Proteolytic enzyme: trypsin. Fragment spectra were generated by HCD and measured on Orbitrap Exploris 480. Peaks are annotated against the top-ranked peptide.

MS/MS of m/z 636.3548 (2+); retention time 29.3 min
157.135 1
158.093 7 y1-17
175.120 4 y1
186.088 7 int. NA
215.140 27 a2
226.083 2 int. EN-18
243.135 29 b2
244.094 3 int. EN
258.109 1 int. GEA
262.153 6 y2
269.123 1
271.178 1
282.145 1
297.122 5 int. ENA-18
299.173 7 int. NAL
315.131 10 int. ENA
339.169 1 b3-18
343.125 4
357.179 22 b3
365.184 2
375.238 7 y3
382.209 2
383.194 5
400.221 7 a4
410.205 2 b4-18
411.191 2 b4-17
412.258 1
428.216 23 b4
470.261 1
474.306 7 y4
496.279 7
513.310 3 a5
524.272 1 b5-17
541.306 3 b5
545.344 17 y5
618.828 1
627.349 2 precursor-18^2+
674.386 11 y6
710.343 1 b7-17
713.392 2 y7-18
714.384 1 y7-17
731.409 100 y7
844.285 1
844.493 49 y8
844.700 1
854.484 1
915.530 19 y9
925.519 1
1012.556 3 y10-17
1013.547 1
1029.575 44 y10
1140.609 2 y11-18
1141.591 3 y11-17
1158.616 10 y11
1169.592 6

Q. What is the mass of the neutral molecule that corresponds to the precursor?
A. From (m/z − 1.00728) × 2 we get 1270.695 Da.

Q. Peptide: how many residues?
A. The peptide is 12 residues long.

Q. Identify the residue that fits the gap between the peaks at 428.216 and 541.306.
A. gap=113.090; residue=leucine or isoleucine (L/I); residue mass=113.084

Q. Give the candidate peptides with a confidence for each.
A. {"IENALGEAVISR": 0.99}

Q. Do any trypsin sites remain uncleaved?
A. Count: 0.

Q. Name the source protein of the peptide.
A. 30S ribosomal protein S1 (SAMN05444581_10513, A0A1I3Y6V7, Methylocapsa palsarum), residues 84 to 95.

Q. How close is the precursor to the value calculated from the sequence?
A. Since the calculated m/z is 636.3513, the error works out to +5.4 ppm.